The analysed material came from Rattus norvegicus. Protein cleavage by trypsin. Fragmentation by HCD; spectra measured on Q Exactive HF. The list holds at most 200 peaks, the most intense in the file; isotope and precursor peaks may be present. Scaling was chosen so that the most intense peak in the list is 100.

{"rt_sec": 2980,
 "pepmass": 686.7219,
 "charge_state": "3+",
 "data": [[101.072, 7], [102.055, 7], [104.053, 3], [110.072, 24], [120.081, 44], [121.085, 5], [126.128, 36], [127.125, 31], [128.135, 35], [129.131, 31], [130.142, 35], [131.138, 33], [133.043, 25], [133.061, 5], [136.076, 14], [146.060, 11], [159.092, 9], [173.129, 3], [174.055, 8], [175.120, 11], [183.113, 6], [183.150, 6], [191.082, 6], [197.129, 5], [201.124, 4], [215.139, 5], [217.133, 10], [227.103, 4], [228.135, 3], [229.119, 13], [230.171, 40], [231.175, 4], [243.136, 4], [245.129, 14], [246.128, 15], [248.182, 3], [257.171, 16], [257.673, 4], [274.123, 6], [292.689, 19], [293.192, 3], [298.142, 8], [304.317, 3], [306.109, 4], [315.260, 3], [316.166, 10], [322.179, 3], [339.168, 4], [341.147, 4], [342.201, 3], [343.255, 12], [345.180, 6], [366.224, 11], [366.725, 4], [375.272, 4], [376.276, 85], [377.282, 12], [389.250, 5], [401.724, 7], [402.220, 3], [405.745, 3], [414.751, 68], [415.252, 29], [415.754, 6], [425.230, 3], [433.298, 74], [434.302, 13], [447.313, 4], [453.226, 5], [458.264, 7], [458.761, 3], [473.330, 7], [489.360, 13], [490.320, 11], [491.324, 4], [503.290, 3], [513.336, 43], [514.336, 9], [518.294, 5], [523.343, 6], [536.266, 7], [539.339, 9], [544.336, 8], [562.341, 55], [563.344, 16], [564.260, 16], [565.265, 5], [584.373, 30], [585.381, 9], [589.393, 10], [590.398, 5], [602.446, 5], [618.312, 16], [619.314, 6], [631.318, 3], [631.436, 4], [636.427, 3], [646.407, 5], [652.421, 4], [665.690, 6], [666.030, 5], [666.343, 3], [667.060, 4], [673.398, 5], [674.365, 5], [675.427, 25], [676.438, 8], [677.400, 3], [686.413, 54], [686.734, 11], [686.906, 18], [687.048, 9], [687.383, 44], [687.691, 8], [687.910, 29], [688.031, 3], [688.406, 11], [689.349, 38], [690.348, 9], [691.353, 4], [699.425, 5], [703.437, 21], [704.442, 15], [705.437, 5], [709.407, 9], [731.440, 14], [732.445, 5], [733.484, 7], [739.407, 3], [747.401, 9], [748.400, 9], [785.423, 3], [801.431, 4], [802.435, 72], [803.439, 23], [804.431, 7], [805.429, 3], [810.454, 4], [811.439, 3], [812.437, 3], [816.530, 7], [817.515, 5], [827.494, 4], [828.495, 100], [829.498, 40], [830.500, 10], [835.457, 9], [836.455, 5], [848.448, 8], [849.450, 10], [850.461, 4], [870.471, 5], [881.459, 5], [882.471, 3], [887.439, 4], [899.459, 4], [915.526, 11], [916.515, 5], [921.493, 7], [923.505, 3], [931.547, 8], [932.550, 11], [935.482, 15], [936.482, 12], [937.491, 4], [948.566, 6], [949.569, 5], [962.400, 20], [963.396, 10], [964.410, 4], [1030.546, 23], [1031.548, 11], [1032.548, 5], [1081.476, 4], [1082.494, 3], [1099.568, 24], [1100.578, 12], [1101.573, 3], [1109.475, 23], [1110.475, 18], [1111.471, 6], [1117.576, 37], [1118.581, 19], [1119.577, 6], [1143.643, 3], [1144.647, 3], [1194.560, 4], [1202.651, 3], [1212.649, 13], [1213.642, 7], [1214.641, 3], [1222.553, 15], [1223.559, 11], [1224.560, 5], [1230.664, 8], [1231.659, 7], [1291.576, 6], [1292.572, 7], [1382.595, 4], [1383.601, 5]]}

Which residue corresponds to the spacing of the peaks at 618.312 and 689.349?
That is a gap of 71.037, so it matches alanine (A) (residue mass 71.037).

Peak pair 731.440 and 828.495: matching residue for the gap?
Spacing 97.055 -> proline (P), residue mass 97.053.

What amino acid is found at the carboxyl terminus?
Lysine, i.e. K.

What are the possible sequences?
[TMT6plex]-LC[Carbamidomethyl]DALIDSIPFAHK[TMT6plex] (prob. 99%)

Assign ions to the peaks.
* 376.276 = y1
* 513.336 = y2
* 257.171 = y2++
* 584.373 = y3
* 292.689 = y3++
* 731.440 = y4
* 366.224 = y4++
* 828.495 = y5
* 414.751 = y5++
* 1143.643 = y8
* 343.255 = b1
* 503.290 = b2
* 618.312 = b3
* 689.349 = b4
* 802.435 = b5
* 915.526 = b6
* 1030.546 = b7
* 1117.576 = b8
* 1230.664 = b9
* 849.450 = y13-H2O++
* 1099.568 = b8-H2O
* 1212.649 = b9-H2O
* 315.260 = a1
* 173.129 = SI-CO internal
* 183.113 = SI-H2O internal
* 201.124 = SI internal
* 217.133 = PF-CO internal
* 229.119 = ID internal
* 245.129 = PF internal
* 316.166 = PFA internal
* 342.201 = LID internal
* 453.226 = PFAH internal
* 110.072 = imm(H)
* 120.081 = imm(F)
* 133.043 = imm(C(cam))
* 230.171 = intact tag
* 126.128 = tag reporter
* 127.125 = tag reporter
* 128.135 = tag reporter
* 129.131 = tag reporter
* 130.142 = tag reporter
* 131.138 = tag reporter
* 121.085 = imm(F) iso1
* 231.175 = intact tag iso1
* 257.673 = y2++ iso1
* 293.192 = y3++ iso1
* 366.725 = y4++ iso1
* 377.282 = y1 iso1
* 415.252 = y5++ iso1
* 415.754 = y5++ iso2
* 514.336 = y2 iso1
* 585.381 = y3 iso1
* 619.314 = b3 iso1
* 690.348 = b4 iso1
* 691.353 = b4 iso2
* 732.445 = y4 iso1
* 803.439 = b5 iso1
* 829.498 = y5 iso1
* 830.500 = y5 iso2
* 1031.548 = b7 iso1
* 1032.548 = b7 iso2
* 1100.578 = b8-H2O iso1
* 1101.573 = b8-H2O iso2
* 1118.581 = b8 iso1
* 1119.577 = b8 iso2
* 1144.647 = y8 iso1
* 1213.642 = b9-H2O iso1
* 1214.641 = b9-H2O iso2
* 1231.659 = b9 iso1

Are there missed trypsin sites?
Count: 0.